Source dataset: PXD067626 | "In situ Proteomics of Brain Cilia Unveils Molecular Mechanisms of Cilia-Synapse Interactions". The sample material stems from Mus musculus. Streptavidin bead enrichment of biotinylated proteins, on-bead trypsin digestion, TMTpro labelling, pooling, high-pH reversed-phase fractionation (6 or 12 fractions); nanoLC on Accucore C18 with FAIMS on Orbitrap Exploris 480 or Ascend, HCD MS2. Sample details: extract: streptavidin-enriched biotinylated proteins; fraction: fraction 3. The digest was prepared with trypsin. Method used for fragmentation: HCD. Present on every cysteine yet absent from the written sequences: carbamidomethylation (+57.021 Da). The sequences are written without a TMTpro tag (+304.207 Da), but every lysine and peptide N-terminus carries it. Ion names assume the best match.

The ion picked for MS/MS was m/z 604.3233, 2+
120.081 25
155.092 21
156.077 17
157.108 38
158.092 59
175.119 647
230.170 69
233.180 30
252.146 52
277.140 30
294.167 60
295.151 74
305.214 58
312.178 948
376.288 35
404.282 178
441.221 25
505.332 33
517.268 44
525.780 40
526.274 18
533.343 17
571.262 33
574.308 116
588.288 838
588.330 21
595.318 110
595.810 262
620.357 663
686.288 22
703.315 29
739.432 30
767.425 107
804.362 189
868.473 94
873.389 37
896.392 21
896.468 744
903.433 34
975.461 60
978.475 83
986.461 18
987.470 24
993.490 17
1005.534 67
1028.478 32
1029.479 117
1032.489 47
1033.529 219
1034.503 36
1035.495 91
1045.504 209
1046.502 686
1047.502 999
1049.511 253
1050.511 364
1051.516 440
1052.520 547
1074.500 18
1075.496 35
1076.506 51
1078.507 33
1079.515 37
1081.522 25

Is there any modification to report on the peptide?
No, nothing to report.

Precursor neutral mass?
With 1.00728 as the proton mass, (m/z − 1.00728) × 2 = 1206.632 Da.

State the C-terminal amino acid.
It is arginine (R).

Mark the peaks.
mz,ion
175.119,y1 +R
312.178,y2 +H
441.221,y3 +E
588.288,y4 +F
703.315,y5 +D
804.362,y6 +T
404.282,b1 +V
505.332,b2 +T
620.357,b3 +D
767.425,b4 +F
896.468,b5 +E
1033.529,b6 +H
517.268,b6++
157.108,y1-H2O
158.092,y1-NH3
294.167,y2-H2O
295.151,y2-NH3
571.262,y4-NH3
686.288,y5-NH3
376.288,a1
739.432,a4
868.473,a5
1005.534,a6
595.318,prec-H2O++
595.810,prec-NH3++
120.081,immonium F
305.214,whole tag

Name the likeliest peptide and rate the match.
* VTDFEHR, probability 99%

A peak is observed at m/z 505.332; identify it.
That peak, m/z 505.332, is b2: the first 2 residues (VT), charge 1+.

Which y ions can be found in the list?
y1, y2, y3, y4, y5 and y6.

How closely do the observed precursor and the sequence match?
Since the calculated m/z is 604.3232, the error works out to +0.2 ppm.

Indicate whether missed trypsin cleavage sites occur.
Missed cleavages: none.